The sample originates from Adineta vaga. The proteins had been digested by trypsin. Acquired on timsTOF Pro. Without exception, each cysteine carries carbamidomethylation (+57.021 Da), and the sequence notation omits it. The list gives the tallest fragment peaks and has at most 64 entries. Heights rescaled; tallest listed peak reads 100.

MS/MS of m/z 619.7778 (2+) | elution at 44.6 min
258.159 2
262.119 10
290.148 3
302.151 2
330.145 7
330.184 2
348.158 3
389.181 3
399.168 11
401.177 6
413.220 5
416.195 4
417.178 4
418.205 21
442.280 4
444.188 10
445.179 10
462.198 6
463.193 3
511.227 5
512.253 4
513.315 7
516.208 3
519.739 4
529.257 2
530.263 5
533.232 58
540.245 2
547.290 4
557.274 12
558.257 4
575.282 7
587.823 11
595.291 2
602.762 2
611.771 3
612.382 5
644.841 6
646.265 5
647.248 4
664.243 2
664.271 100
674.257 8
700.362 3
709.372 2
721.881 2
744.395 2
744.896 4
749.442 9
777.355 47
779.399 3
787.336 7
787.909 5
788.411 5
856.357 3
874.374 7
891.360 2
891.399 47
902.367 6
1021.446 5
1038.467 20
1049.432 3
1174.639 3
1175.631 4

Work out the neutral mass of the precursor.
The m/z less the proton mass (1.00728), all multiplied by 2, is 1237.541 Da.

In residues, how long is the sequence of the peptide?
It contains 10 residues.

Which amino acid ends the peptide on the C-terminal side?
Residue: arginine (R).

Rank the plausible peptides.
EAFNLMDQDR
Conf.: secure, 99%

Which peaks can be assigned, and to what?
FN internal at 262.119 | y2 at 290.148 | b3-H2O at 330.145 | b3 at 348.158 | y6²⁺ at 389.181 | y3-NH3 at 401.177 | y3 at 418.205 | b4-H2O at 444.188 | b4 at 462.198 | y8-NH3²⁺ at 511.227 | y4-NH3 at 516.208 | y8²⁺ at 519.739 | y4 at 533.232 | a5 at 547.290 | b5-H2O at 557.274 | b5-NH3 at 558.257 | b5 at 575.282 | y5-H2O at 646.265 | y5-NH3 at 647.248 | y5 at 664.271 | y6 at 777.355 | y7-NH3 at 874.374 | y7 at 891.399 | y8-NH3 at 1021.446 | y8 at 1038.467

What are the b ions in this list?
b3, b4 and b5.

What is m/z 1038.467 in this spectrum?
m/z 1038.467 is y8: the last 8 residues (FNLMDQDR), charge 1+.